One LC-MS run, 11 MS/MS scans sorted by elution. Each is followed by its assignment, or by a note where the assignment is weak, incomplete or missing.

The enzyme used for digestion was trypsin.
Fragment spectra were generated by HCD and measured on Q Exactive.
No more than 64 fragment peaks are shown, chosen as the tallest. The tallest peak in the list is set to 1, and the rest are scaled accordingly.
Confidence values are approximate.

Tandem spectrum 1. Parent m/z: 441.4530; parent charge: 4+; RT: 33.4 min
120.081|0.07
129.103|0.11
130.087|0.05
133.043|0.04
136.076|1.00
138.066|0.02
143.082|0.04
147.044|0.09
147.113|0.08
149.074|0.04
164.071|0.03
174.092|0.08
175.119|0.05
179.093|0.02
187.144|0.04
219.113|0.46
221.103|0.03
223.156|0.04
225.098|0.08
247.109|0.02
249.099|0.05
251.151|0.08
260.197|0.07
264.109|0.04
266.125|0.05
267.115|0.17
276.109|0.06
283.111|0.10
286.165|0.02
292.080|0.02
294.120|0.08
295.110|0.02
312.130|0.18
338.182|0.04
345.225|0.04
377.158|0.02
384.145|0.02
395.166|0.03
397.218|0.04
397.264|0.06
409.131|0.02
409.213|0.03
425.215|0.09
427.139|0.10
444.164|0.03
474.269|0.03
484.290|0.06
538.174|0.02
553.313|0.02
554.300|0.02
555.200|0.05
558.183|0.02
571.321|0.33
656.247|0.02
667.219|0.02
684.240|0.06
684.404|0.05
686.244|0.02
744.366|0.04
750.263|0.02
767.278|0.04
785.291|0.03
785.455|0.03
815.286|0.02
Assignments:
* 147.113 = y1 +K
* 260.197 = y2 +L
* 484.290 = y4 +SH
* 571.321 = y5 +S
* 286.165 = y5^2
* 684.404 = y6 +I
* 785.455 = y7 +T
* 295.110 = b2 +YM
* 129.103 = y1-H2O
* 130.087 = y1-NH3
* 553.313 = y5-H2O
* 554.300 = y5-NH3
* 267.115 = a2
* 223.156 = HL-CO internal
* 225.098 = SH internal
* 251.151 = HL internal
* 266.125 = HQ internal
* 292.080 = MC(cam) internal
* 294.120 = SSH-H2O internal
* 312.130 = SSH internal
* 338.182 = SHL internal
* 377.158 = EHQ-H2O internal
* 395.166 = EHQ internal
* 409.131 = C(cam)EH-H2O internal
* 425.215 = ISSH internal
* 427.139 = C(cam)EH internal
* 555.200 = C(cam)EHQ internal
* 558.183 = MC(cam)EH internal
* 133.043 = Imm-C(cam)
* 136.076 = Imm-Y
Best hit: YMC(cam)EHQETISSHLK, probability 0.99
Precursor neutral mass: 1761.783 Da

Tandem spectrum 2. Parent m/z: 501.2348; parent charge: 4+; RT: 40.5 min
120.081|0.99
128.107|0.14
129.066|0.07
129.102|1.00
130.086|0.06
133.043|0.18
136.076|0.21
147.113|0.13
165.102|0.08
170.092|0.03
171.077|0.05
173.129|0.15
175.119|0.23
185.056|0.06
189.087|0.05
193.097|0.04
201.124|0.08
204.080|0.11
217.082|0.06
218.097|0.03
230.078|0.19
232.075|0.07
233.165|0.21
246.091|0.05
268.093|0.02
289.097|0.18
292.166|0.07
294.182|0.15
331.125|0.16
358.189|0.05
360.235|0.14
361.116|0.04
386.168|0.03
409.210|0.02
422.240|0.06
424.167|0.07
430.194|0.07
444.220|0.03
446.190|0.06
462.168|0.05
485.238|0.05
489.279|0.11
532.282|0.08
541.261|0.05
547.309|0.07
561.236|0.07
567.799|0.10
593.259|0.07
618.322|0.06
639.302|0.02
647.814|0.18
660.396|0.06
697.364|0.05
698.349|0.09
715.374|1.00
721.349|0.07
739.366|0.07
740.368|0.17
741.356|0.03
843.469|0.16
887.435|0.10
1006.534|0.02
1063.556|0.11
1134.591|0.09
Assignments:
* 175.119 = y1 +R
* 360.235 = y3 +GK
* 489.279 = y4 +E
* 618.322 = y5 +E
* 715.374 = y6 +P
* 358.189 = y6^2
* 843.469 = y7 +K
* 422.240 = y7^2
* 1006.534 = y8 +Y
* 1063.556 = y9 +G
* 532.282 = y9^2
* 1134.591 = y10 +A
* 567.799 = y10^2
* 647.814 = y11^2 +C(cam)
* 721.349 = y12^2 +F
* 201.124 = b2 +VT
* 430.194 = b4 +DN
* 561.236 = b5 +M
* 697.364 = y6-H2O
* 698.349 = y6-NH3
* 639.302 = y11-NH3^2
* 173.129 = a2
* 129.066 = AG internal
* 189.087 = TD-CO internal
* 204.080 = C(cam)A-CO internal
* 217.082 = TD internal
* 218.097 = NM-CO internal
* 230.078 = DN internal
* 232.075 = C(cam)A internal
* 246.091 = NM internal
* 289.097 = C(cam)AG internal
* 292.166 = YK internal
* 331.125 = TDN internal
* 361.116 = DNM internal
* 462.168 = TDNM internal
* 541.261 = PEEGK internal
* 120.081 = Imm-F
* 133.043 = Imm-C(cam)
* 136.076 = Imm-Y
Best hit: VTDNMFC(cam)AGYKPEEGKR, probability 0.99
Precursor neutral mass: 2000.910 Da

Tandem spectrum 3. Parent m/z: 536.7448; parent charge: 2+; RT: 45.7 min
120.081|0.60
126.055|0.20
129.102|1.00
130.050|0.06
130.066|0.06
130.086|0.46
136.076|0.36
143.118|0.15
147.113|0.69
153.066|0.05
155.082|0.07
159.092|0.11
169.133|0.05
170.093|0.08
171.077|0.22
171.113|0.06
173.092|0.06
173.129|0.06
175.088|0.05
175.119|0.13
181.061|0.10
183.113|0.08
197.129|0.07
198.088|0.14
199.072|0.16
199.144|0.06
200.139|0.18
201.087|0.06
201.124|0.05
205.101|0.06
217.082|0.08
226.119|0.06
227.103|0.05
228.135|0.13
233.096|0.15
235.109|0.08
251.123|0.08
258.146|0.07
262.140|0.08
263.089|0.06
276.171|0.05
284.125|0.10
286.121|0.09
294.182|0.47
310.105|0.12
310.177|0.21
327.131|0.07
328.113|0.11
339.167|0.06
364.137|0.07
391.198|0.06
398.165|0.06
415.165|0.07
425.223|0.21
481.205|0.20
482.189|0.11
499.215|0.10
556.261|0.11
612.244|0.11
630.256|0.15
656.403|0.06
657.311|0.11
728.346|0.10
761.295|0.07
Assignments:
* 147.113 = y1 +K
* 294.182 = y2 +F
* 425.223 = y3 +M
* 556.261 = y4 +M
* 657.311 = y5 +T
* 728.346 = y6 +A
* 129.102 = y1-H2O
* 130.086 = y1-NH3
* 276.171 = y2-H2O
* 198.088 = b2-H2O
* 199.072 = b2-NH3
* 327.131 = b3-H2O
* 328.113 = b3-NH3
* 398.165 = b4-H2O
* 499.215 = b5-H2O
* 630.256 = b6-H2O
* 761.295 = b7-H2O
* 364.137 = TMM internal
* 120.081 = Imm-F
Best hit: QSEATMMFK, probability 0.99
Precursor neutral mass: 1071.475 Da

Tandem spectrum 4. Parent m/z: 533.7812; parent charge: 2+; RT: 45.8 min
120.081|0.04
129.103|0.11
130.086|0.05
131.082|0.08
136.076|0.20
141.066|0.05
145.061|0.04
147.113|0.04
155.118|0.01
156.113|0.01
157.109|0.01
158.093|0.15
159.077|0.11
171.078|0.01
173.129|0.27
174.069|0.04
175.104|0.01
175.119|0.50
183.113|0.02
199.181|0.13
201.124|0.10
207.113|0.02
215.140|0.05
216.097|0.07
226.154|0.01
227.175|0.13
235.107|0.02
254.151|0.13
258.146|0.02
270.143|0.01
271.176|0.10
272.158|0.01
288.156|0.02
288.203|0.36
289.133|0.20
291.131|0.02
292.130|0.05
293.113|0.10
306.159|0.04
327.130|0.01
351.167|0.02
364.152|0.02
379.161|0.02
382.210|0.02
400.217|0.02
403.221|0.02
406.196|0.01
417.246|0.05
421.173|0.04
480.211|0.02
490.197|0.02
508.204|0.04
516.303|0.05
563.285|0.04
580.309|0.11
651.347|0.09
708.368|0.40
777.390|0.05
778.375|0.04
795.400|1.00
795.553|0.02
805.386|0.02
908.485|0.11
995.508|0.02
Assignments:
* 175.119 = y1 +R
* 288.203 = y2 +L
* 417.246 = y3 +E
* 580.309 = y4 +Y
* 651.347 = y5 +A
* 708.368 = y6 +G
* 795.400 = y7 +S
* 908.485 = y8 +I
* 995.508 = y9 +S
* 159.077 = b2 +AS
* 272.158 = b3 +I
* 157.109 = y1-H2O
* 158.093 = y1-NH3
* 271.176 = y2-NH3
* 400.217 = y3-NH3
* 563.285 = y4-NH3
* 777.390 = y7-H2O
* 778.375 = y7-NH3
* 141.066 = b2-H2O
* 254.151 = b3-H2O
* 131.082 = a2
* 145.061 = SG internal
* 173.129 = SI-CO internal
* 183.113 = SI-H2O internal
* 201.124 = SI internal
* 207.113 = AY-CO internal
* 216.097 = SGA internal
* 235.107 = AY internal
* 258.146 = ISG internal
* 270.143 = SIS-H2O internal
* 288.156 = SIS internal
* 292.130 = GAY internal
* 293.113 = YE internal
* 364.152 = AYE internal
* 379.161 = SGAY internal
* 406.196 = YEL internal
* 421.173 = GAYE internal
* 136.076 = Imm-Y
Best hit: ASISGAYELR, probability 0.99
Precursor neutral mass: 1065.548 Da

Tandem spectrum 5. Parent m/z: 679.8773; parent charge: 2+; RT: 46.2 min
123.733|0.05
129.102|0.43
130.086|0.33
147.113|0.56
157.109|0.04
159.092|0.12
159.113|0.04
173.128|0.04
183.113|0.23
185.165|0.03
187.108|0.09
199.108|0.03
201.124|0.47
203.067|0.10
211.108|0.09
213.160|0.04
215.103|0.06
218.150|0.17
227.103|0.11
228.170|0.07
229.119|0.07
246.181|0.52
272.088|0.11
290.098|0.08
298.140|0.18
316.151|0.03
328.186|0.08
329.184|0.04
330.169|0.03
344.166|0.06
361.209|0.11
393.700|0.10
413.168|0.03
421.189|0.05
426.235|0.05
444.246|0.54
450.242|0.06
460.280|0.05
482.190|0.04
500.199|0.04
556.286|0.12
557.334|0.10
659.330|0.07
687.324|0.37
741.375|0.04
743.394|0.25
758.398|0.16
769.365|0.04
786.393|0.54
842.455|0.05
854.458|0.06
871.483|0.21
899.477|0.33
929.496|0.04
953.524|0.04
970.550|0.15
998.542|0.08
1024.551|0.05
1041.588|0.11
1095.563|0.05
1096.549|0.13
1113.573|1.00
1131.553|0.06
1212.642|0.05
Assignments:
* 147.113 = y1 +K
* 246.181 = y2 +V
* 361.209 = y3 +D
* 460.280 = y4 +V
* 556.286 = b5
* 687.324 = b6 +M
* 344.166 = b6^2
* 786.393 = b7 +V
* 393.700 = b7^2
* 899.477 = b8 +I
* 450.242 = b8^2
* 998.542 = b9 +V
* 1113.573 = b10 +D
* 1212.642 = b11 +V
* 129.102 = y1-H2O
* 130.086 = y1-NH3
* 228.170 = y2-H2O
* 769.365 = b7-NH3
* 1095.563 = b10-H2O
* 1096.549 = b10-NH3
* 659.330 = a6
* 758.398 = a7
* 871.483 = a8
* 970.550 = a9
* 185.165 = VI-CO internal
* 187.108 = VD-CO internal
* 199.108 = PT internal
* 213.160 = VI internal
* 215.103 = VD internal
* 328.186 = IVD internal
Best hit: RPTSNMVIVDVK, probability 0.99
Precursor neutral mass: 1357.740 Da

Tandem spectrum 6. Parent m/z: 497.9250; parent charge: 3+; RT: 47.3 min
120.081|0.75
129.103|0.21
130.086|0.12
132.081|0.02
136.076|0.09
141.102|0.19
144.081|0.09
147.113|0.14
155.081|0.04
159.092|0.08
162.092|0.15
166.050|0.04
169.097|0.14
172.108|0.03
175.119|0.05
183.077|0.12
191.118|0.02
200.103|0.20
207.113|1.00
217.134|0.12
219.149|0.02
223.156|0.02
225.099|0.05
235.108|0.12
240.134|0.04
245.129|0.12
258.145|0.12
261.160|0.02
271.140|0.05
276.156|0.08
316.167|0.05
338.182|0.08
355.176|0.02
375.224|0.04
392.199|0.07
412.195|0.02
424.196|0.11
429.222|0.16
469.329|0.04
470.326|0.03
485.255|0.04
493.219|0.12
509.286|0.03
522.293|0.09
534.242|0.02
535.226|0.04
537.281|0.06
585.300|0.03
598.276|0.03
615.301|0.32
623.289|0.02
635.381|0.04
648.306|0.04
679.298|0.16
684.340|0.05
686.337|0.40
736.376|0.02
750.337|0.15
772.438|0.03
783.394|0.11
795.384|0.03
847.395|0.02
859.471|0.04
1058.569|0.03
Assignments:
* 147.113 = y1 +K
* 276.156 = y2 +E
* 375.224 = y3 +V
* 522.293 = y4 +F
* 635.381 = y5 +I
* 772.438 = y6 +H
* 859.471 = y7 +S
* 1058.569 = y9 +AQ
* 235.108 = b2 +SF
* 129.103 = y1-H2O
* 130.086 = y1-NH3
* 258.145 = y2-H2O
* 585.300 = y10-NH3^2
* 207.113 = a2
* 271.140 = AQA internal
* 338.182 = SHI internal
* 424.196 = AQSH internal
* 485.255 = SHIF internal
* 120.081 = Imm-F
Best hit: SFAQAQSHIFVEK, probability 0.99
Precursor neutral mass: 1490.753 Da

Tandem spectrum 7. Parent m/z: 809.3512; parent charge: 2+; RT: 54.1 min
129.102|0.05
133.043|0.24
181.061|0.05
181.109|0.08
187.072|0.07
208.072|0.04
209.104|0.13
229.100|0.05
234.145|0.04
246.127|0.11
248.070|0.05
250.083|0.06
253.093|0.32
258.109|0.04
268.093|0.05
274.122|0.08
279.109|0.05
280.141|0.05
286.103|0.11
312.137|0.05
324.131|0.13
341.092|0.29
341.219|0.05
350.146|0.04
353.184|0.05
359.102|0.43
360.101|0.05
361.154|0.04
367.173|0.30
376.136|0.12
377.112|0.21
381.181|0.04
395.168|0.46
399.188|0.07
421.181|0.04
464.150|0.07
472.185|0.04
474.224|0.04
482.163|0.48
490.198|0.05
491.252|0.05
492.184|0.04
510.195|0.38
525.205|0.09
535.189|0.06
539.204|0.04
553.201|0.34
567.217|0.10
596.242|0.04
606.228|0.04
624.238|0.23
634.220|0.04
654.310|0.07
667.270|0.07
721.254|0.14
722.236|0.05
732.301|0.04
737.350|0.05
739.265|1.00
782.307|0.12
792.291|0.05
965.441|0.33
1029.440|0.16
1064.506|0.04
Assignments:
* 234.145 = y2 +SK
* 654.310 = y5 +YQE
* 1029.440 = y8 +PMM(ox)
* 377.112 = b3 +ESC(cam)
* 490.198 = b4 +L
* 129.102 = y1-H2O
* 474.224 = y4-NH3
* 737.350 = y6-CH4SO
* 965.441 = y8-CH4SO
* 1064.506 = y9-CH4SO
* 359.102 = b3-H2O
* 472.185 = b4-H2O
* 133.043 = Imm-C(cam)
Best hit: ESC(cam)LVPMM(ox)YQESK, probability 0.45; alternatively ESC(cam)LVPM(ox)MYQESK, probability 0.45
These differ only in where the modification sits.
Precursor neutral mass: 1616.688 Da

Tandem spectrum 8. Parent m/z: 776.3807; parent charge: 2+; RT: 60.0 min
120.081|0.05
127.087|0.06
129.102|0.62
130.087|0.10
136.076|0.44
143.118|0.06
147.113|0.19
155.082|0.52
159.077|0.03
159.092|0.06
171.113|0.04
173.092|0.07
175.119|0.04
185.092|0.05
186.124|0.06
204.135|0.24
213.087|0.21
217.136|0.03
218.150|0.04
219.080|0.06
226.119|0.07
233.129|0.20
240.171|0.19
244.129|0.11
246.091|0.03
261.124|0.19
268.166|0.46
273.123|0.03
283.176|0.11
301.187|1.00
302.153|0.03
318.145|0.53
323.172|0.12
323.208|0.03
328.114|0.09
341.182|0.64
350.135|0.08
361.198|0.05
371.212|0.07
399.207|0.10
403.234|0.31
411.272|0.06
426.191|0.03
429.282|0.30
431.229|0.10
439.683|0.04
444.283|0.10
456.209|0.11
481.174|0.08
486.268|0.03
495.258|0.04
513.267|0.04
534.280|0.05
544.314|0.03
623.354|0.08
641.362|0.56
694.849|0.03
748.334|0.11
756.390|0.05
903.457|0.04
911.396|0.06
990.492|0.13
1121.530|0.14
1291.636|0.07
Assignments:
* 147.113 = y1 +K
* 204.135 = y2 +G
* 301.187 = y3 +P
* 429.282 = y4 +K
* 544.314 = y5 +D
* 641.362 = y6 +P
* 756.390 = y7 +D
* 903.457 = y8 +F
* 990.492 = y9 +S
* 1121.530 = y10 +M
* 1291.636 = y12 +GI
* 694.849 = y13^2 +P
* 261.124 = b2 +YP
* 318.145 = b3 +G
* 431.229 = b4 +I
* 911.396 = b8
* 129.102 = y1-H2O
* 130.087 = y1-NH3
* 186.124 = y2-H2O
* 283.176 = y3-H2O
* 411.272 = y4-H2O
* 623.354 = y6-H2O
* 233.129 = a2
* 403.234 = a4
* 127.087 = PG-CO internal
* 143.118 = GI-CO internal
* 155.082 = PG internal
* 171.113 = GI internal
* 185.092 = DP-CO internal
* 213.087 = DP internal
* 219.080 = MS internal
* 244.129 = DK internal
* 268.166 = PGI internal
* 302.153 = GIM internal
* 328.114 = DPD internal
* 341.182 = PDK internal
* 350.135 = SFD internal
* 399.207 = PGIM internal
* 456.209 = DPDK internal
* 481.174 = MSFD internal
* 495.258 = PDKPG internal
* 120.081 = Imm-F
* 136.076 = Imm-Y
Best hit: YPGIMSFDPDKPGK, probability 0.99
Precursor neutral mass: 1550.747 Da

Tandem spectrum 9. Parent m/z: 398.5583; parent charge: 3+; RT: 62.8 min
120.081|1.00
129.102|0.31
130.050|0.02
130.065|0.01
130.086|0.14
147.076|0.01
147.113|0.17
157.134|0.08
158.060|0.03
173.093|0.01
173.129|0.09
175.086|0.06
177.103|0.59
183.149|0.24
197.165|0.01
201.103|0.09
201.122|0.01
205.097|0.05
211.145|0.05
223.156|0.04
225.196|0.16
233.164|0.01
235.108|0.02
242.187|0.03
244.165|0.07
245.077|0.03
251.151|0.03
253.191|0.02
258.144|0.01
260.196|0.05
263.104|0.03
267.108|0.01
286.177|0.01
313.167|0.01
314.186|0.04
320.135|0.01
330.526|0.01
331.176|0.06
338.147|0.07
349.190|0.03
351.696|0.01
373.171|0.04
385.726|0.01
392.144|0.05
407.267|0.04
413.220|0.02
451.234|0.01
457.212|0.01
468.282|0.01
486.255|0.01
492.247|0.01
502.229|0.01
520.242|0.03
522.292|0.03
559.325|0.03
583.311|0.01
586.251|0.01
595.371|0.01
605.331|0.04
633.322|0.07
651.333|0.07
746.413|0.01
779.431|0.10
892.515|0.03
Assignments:
* 147.113 = y1 +K
* 260.196 = y2 +L
* 407.267 = y3 +F
* 522.292 = y4 +D
* 651.333 = y5 +E
* 779.431 = y6 +K
* 892.515 = y7 +I
* 330.526 = y8^3 +P
* 205.097 = b2 +GF
* 129.102 = y1-H2O
* 130.086 = y1-NH3
* 242.187 = y2-H2O
* 633.322 = y5-H2O
* 177.103 = a2
* 183.149 = PI-CO internal
* 211.145 = PI internal
* 235.108 = DF-CO internal
* 245.077 = ED internal
* 258.144 = KE internal
* 263.104 = DF internal
* 373.171 = KED internal
* 392.144 = EDF internal
* 468.282 = PIKE internal
* 486.255 = IKED internal
* 520.242 = KEDF internal
* 583.311 = PIKED internal
* 120.081 = Imm-F
Best hit: GFPIKEDFLK, probability 0.99
Precursor neutral mass: 1192.653 Da

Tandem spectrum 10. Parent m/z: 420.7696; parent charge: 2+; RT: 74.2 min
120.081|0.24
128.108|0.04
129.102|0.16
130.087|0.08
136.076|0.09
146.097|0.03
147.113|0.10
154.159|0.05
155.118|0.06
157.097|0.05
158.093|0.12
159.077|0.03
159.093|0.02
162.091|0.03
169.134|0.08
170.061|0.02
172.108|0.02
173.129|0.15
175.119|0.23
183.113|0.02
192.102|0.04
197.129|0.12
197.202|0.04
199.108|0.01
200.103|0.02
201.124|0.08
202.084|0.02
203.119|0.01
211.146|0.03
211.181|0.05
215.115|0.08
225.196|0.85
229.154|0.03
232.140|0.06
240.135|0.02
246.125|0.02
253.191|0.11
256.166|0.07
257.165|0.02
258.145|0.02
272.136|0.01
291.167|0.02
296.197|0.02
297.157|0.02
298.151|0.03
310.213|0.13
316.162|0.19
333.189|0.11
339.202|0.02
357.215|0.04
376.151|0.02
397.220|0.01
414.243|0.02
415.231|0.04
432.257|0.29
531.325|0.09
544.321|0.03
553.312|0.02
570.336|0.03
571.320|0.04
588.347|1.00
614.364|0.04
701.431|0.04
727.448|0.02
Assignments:
* 147.113 = y1 +K
* 432.257 = y3 +ER
* 531.325 = y4 +V
* 727.448 = y6 +PV
* 211.146 = b2 +IP
* 310.213 = b3 +V
* 129.102 = y1-H2O
* 130.087 = y1-NH3
* 414.243 = y3-H2O
* 415.231 = y3-NH3
* 339.202 = b6-NH3^2
Best hit: IPVVERK, probability 0.90
Precursor neutral mass: 839.525 Da

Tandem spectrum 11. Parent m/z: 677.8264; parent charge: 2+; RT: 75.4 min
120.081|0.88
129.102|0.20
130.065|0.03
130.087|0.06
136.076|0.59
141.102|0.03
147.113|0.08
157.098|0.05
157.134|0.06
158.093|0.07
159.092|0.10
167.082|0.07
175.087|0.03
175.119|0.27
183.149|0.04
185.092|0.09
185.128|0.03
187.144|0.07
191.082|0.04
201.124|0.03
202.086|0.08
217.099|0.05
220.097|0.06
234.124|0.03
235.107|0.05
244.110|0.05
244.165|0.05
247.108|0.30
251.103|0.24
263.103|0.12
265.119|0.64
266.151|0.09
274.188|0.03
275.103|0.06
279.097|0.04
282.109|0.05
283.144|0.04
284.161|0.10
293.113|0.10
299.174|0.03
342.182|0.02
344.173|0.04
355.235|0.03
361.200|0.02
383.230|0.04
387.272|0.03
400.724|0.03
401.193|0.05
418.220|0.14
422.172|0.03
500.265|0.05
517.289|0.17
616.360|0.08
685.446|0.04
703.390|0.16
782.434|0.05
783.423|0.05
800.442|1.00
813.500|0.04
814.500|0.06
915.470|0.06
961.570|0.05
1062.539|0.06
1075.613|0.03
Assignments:
* 175.119 = y1 +R
* 361.200 = y2 +W
* 418.220 = y3 +G
* 517.289 = y4 +V
* 616.360 = y5 +V
* 703.390 = y6 +S
* 800.442 = y7 +P
* 400.724 = y7^2
* 915.470 = y8 +D
* 1062.539 = y9 +F
* 293.113 = b2 +EY
* 158.093 = y1-NH3
* 344.173 = y2-NH3
* 401.193 = y3-NH3
* 500.265 = y4-NH3
* 782.434 = y7-H2O
* 783.423 = y7-NH3
* 275.103 = b2-H2O
* 422.172 = b3-H2O
* 265.119 = a2
* 129.102 = VG-CO internal
* 157.098 = VG internal
* 167.082 = PS-H2O internal
* 185.092 = PS internal
* 235.107 = FD-CO internal
* 244.110 = GW internal
* 263.103 = FD internal
* 266.151 = PSV-H2O internal
* 284.161 = PSV internal
* 383.230 = PSVV internal
* 120.081 = Imm-F
* 136.076 = Imm-Y
* 159.092 = Imm-W
Best hit: EYFDPSVVGWR, probability 0.99
Precursor neutral mass: 1353.638 Da